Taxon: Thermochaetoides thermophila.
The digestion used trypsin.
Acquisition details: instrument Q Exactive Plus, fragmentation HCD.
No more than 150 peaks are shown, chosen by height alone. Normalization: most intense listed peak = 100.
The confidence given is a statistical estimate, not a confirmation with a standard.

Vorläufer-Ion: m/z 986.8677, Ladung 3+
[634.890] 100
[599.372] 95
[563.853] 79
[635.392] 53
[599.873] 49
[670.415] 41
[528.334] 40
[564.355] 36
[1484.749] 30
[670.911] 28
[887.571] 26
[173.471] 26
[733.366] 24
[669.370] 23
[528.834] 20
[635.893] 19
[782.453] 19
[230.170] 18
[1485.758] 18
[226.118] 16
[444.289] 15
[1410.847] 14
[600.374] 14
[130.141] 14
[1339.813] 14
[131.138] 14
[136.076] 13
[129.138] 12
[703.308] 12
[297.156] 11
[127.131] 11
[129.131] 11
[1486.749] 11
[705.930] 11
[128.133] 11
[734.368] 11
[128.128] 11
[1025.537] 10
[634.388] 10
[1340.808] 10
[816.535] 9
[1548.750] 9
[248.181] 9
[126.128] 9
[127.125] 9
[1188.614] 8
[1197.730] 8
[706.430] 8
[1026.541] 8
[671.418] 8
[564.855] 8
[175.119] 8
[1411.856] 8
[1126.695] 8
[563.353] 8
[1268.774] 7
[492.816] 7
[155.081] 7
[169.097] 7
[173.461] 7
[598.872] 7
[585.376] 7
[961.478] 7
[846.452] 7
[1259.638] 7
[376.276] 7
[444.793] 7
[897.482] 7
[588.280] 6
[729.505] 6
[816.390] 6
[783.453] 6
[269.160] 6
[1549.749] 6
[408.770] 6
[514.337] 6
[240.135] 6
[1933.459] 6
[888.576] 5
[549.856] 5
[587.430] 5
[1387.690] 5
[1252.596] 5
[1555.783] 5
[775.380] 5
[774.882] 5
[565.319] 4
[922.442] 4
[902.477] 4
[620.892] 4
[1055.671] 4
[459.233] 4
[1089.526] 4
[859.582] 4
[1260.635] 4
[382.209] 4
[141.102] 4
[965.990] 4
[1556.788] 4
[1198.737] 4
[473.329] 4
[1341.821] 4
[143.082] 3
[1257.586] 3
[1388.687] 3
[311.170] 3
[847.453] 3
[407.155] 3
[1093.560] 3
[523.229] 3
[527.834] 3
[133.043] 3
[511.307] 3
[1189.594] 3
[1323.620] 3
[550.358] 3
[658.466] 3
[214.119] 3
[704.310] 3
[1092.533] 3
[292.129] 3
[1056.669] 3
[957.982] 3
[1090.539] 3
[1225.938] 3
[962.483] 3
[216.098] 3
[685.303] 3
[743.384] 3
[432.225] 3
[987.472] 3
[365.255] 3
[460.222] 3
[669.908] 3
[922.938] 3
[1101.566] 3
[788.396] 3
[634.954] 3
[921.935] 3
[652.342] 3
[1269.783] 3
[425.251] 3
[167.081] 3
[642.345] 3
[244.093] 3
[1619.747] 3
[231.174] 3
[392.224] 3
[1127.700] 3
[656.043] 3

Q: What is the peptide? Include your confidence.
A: [+229.1629]-K[+229.1629]AASAPAAAAAAPGAAYQDIPISNM[+15.9949]R (99%)

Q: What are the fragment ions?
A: reporter ion (126.13); reporter ion (127.13); reporter ion (127.13); reporter ion (128.13); reporter ion (128.13); reporter ion (129.13); reporter ion (129.14); reporter ion (130.14); reporter ion (131.14); immonium Y (136.08); internal AP-CO (141.10); internal AA (143.08); internal PG (155.08); internal AP (169.10); y_1 (175.12); internal AAA (214.12); internal QD-CO (216.10); internal APG (226.12); tag ion (230.17); tag ion 13C (231.17); internal APA (240.14); internal QD (244.09); internal YQ (292.13); internal AAPG (297.16); internal APAA (311.17); b_3++ (365.26); internal PAAAA (382.21); internal YQD (407.16); b_4++ (408.77); b_5++ (444.29); b_5++ 13C (444.79); y_4-CH4SO (459.23); internal PGAAY (460.22); b_6++ (492.82); y_4 (523.23); b_7++ (528.33); b_7++ 13C (528.83); b_8++ (563.85); b_8++ 13C (564.36); b_8++ 13C2 (564.86); b_1 (587.43); internal PGAAYQ (588.28); b_9++ (599.37); b_9++ 13C (599.87); b_9++ 13C2 (600.37); b_10++ (634.89); b_10++ 13C (635.39); b_10++ 13C2 (635.89); b_2 (658.47); y_6-CH4SO (669.37); b_11++ (670.42); b_11++ 13C (670.91); b_11++ 13C2 (671.42); b_12++ (705.93); b_12++ 13C (706.43); b_3 (729.51); y_6 (733.37); y_6 13C (734.37); y_14++ (774.88); y_14++ 13C (775.38); y_7-CH4SO (782.45); y_7-CH4SO 13C (783.45); b_4 (816.54); y_7 (846.45); y_7 13C (847.45); a_5 (859.58); b_5 (887.57); b_5 13C (888.58); y_8-CH4SO (897.48); y_8 (961.48); y_8 13C (962.48); y_9-CH4SO (1025.54); y_9-CH4SO 13C (1026.54); b_7 (1055.67); b_7 13C (1056.67); y_9 (1089.53); y_9 13C (1090.54); b_8 (1126.70); b_8 13C (1127.70); b_9 (1197.73); b_9 13C (1198.74); y_10 (1252.60); y_11-CH4SO (1259.64); y_11-CH4SO 13C (1260.64); b_10 (1268.77); b_10 13C (1269.78); b_11 (1339.81); b_11 13C (1340.81); b_11 13C2 (1341.82); y_13-CH4SO (1387.69); y_13-CH4SO 13C (1388.69); b_12 (1410.85); b_12 13C (1411.86); y_14-CH4SO (1484.75); y_14-CH4SO 13C (1485.76); y_14-CH4SO 13C2 (1486.75); y_14 (1548.75); y_14 13C (1549.75); y_15-CH4SO (1555.78); y_15-CH4SO 13C (1556.79)